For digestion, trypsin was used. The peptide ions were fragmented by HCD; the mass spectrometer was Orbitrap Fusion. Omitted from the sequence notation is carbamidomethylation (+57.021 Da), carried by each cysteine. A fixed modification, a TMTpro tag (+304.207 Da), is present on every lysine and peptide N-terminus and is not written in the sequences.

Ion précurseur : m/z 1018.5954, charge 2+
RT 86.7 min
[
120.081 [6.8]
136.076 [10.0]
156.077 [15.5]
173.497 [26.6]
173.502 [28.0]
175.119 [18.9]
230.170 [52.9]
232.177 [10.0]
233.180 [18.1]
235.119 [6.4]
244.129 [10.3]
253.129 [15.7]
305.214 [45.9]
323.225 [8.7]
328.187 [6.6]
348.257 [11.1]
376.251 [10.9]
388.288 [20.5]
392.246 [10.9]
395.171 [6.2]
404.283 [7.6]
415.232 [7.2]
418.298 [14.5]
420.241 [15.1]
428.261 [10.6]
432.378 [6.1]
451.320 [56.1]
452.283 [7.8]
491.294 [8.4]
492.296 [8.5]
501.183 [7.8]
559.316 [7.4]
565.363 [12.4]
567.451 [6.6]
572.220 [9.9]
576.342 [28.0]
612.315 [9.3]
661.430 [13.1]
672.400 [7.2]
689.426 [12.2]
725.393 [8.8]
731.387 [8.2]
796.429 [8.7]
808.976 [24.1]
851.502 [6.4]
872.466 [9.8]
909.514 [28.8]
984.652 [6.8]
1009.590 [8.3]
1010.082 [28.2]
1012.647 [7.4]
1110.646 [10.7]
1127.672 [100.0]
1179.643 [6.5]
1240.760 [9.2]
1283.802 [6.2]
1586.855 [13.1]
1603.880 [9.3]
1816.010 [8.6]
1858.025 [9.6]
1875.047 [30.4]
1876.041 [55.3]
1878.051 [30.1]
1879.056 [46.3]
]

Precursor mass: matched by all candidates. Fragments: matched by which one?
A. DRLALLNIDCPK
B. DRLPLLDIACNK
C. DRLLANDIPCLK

B
A count of matched b and y ions gives 5 for A, 12 for B and 5 for C.

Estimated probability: 99%
Peak annotations:
y1 +K	451.32
y2 +N	565.36
y3 +C	725.39
y4 +A	796.43
y5 +I	909.51
y11 2+	808.98
b1 +D	420.24
b2 +R	576.34
b3 +L	689.43
b6 +PLL	1012.65
b7 +D	1127.67
b8 +I	1240.76
b2-NH3	559.32
b3-NH3	672.40
b7-NH3	1110.65
a1	392.25
a3	661.43
a6	984.65
p-H2O 2+	1009.59
p-NH3 2+	1010.08
intact tag	305.21